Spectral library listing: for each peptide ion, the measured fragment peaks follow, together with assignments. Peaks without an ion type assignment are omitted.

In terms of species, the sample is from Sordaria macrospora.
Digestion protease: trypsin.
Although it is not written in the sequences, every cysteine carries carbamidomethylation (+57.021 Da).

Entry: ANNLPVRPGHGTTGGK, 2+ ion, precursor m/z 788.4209
```
110.0703:41 "immonium H";
129.1022:205 "y1-H2O";
186.0874:265 "b2";
204.1343:49 "y2";
261.1560:68 "y3";
300.1302:452 "b3";
362.2039:89 "y4";
385.2191:62 "a4";
413.2119:64 "b4";
520.2745:62 "y6";
582.3217:79 "y12++";
686.8650:43 "b14++";
765.4344:184 "b7";
779.9143:15 "p-NH3++";
811.4052:146 "y9";
967.5001:182 "y10";
1056.5652:173 "b10";
1145.6184:82 "y12-H2O";
1163.6277:1000 "y12";
1214.6260:86 "b12"
```
Assignment confidence: secure